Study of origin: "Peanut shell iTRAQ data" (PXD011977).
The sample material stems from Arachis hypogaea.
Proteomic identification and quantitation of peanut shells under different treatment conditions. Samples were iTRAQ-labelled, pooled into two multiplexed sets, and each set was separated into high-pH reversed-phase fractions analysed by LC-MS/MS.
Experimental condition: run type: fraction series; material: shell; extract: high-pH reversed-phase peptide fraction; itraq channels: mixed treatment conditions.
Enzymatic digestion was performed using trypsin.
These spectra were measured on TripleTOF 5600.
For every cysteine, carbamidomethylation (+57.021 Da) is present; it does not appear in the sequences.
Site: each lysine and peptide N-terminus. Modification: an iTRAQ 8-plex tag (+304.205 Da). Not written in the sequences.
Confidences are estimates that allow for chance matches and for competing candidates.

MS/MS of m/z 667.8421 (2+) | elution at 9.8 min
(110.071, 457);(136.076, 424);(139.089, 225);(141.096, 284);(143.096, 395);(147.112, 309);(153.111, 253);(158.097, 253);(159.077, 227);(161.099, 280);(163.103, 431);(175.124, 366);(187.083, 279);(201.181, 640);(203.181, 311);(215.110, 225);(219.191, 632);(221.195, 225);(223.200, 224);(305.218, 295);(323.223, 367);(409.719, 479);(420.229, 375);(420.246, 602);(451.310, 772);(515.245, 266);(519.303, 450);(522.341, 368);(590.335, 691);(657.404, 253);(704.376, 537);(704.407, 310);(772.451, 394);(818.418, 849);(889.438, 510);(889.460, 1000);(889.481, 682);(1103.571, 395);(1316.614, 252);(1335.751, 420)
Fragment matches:
  420.25 b1 +D
  519.30 b2 +V
  590.34 b3 +A
  704.38 b4 +N
  818.42 b5 +N
  889.46 b6 +A
  1103.57 b8 +VD
Candidate peptides:
1. DVANNAVDAAA, probability 0.99
Formula: C48[13C]7H91N16[15N]O21 | Bonds covered: 7 of 10 | Observed mass: 1333.670 Da